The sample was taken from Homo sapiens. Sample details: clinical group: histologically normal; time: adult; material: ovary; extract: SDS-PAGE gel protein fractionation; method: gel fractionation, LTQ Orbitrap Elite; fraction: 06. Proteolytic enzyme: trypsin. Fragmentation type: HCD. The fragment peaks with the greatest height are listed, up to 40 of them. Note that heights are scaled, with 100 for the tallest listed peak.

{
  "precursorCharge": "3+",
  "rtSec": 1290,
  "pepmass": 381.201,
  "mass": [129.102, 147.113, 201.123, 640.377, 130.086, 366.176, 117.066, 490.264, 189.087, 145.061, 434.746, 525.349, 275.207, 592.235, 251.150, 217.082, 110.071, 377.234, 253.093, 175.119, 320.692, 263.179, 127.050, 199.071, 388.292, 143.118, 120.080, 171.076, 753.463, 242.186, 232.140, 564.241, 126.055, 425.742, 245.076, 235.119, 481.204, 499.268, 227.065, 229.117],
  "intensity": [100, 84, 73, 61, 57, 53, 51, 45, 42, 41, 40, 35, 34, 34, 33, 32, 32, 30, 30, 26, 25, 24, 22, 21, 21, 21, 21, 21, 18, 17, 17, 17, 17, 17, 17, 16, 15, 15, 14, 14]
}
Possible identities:
1. GSEDIDHLKK (0.99)
Mods: none | Bond coverage: 8 of 9 | Protein's organism: Homo sapiens | Neutral mass: 1140.581 Da | Stretches of unproven order: G1-S2
Assigned peaks:
129.102,y1-18
147.113,y1
201.123,int. DI-28
640.377,y5
130.086,y1-17
366.176,int. IDH
117.066,a2
490.264,y8-18^2+
189.087,int. SE-28
145.061,b2
434.746,y7^2+
525.349,y4
275.207,y2
251.150,int. HL
217.082,int. SE
110.071,imm H
377.234,y6^2+
253.093,int. DH
320.692,y5^2+
263.179,y4^2+
127.050,b2-18
199.071,int. SE-18
388.292,y3
753.463,y6
242.186,int. LK
425.742,y7-18^2+
245.076,int. ED
481.204,int. DIDH
499.268,y8^2+
227.065,int. ED-18
229.117,int. DI